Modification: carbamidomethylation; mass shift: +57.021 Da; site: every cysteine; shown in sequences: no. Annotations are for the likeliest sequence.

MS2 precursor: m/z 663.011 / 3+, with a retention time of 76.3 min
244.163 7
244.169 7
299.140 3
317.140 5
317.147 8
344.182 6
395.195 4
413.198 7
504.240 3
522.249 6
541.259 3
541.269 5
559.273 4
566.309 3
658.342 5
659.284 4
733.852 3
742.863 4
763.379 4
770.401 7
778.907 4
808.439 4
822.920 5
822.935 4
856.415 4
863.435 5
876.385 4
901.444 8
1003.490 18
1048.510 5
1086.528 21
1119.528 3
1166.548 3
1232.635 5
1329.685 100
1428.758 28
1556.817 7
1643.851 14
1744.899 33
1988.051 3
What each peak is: {"y2": 244.16, "y4": 522.25, "y7": 901.44, "y8": 1048.51, "y10": 1232.64, "y11": 1329.69, "y12": 1428.76, "y13": 1556.82, "y13++": 778.91, "y14": 1643.85, "y15": 1744.90, "b3": 344.18, "b5": 559.27, "b6": 658.34, "y4-H2O": 504.24, "y5-H2O++": 317.15, "y13-NH3++": 770.40, "b4-H2O": 413.20, "b5-H2O": 541.26, "b15-H2O++": 863.44, "internal PLAFH": 566.31}
Matches:
- EITSQVPLAFHLEYDPK (prob. 99%)
PTMs: none | Chemical formula: C92H139N21O28 | Matched intensity: 71% | Bonds covered: 10 of 16 | Order not shown by the fragments: E1-I2, L8-A9, H11-E13, Y14-D15, P16-K17

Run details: The digestion used trypsin. Data acquired on timsTOF HT.